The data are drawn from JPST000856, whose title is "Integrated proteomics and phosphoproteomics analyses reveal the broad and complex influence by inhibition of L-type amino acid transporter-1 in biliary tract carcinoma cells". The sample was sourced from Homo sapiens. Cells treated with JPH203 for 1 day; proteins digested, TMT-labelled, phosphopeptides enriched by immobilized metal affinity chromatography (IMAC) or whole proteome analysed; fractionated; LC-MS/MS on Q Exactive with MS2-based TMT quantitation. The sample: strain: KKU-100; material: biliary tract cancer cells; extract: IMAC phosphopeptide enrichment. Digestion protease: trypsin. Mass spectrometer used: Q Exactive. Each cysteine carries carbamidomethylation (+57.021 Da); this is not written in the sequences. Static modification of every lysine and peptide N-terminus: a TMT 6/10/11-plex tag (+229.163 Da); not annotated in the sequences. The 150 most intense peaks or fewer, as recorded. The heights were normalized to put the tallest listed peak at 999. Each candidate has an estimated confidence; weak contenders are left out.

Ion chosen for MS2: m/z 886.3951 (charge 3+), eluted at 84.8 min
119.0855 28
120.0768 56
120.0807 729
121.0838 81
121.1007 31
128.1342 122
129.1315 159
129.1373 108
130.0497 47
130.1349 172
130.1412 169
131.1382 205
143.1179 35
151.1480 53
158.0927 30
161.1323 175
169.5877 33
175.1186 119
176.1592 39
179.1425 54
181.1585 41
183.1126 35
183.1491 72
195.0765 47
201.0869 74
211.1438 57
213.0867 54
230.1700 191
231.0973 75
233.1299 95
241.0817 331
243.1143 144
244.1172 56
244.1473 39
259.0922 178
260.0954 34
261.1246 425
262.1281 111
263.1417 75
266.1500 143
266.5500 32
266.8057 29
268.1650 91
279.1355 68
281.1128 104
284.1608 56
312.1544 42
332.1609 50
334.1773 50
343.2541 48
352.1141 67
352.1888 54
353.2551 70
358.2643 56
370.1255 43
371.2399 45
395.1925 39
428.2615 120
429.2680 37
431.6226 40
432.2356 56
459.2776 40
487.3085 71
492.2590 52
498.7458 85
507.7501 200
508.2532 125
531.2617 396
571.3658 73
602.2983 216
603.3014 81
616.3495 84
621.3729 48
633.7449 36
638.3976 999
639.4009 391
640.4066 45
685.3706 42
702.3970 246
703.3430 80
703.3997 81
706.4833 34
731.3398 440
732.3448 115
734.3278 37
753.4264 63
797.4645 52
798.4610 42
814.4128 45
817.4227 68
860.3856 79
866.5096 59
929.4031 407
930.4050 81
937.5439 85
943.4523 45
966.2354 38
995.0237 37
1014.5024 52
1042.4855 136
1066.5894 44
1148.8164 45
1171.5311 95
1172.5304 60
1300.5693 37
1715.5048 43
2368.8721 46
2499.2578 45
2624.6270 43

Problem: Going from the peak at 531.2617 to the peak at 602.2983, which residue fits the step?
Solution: The distance between the peaks is 71.0366, which fits the residue mass of alanine (A), 71.0371.

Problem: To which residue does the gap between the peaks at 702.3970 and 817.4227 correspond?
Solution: The gap is 115.0257, which matches aspartate (D), residue mass 115.0269.

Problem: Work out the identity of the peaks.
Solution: [(175.1186, "y1"), (492.2590, "y4"), (702.3970, "y6"), (817.4227, "y7"), (531.2617, "b3"), (602.2983, "b4"), (731.3398, "b5"), (860.3856, "b6"), (158.0927, "y1-NH3"), (371.2399, "y3-CH4SO"), (428.2615, "y4-CH4SO"), (638.3976, "y6-CH4SO"), (685.3706, "y6-NH3"), (753.4264, "y7-CH4SO"), (866.5096, "y8-CH4SO"), (937.5439, "y9-CH4SO"), (1066.5894, "y10-CH4SO"), (929.4031, "b7-H3PO4"), (1042.4855, "b8-H3PO4"), (1171.5311, "b9-H3PO4"), (1300.5693, "b10-H3PO4"), (703.3430, "a5"), (268.1650, "int PLG"), (230.1700, "intact tag"), (128.1342, "tag reporter"), (129.1315, "tag reporter"), (129.1373, "tag reporter"), (130.1349, "tag reporter"), (130.1412, "tag reporter"), (131.1382, "tag reporter"), (429.2680, "y4-CH4SO isotope"), (603.3014, "b4 isotope"), (639.4009, "y6-CH4SO isotope"), (640.4066, "y6-CH4SO 2nd isotope"), (703.3997, "y6 isotope"), (732.3448, "b5 isotope"), (930.4050, "b7-H3PO4 isotope"), (1172.5304, "b9-H3PO4 isotope")]

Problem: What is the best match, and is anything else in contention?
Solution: GEDAEES(ph)LEEEEALDPLGIM(ox)R 99%

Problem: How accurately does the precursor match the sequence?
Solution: Against the calculated m/z of 886.3961, the error is -1.2 ppm.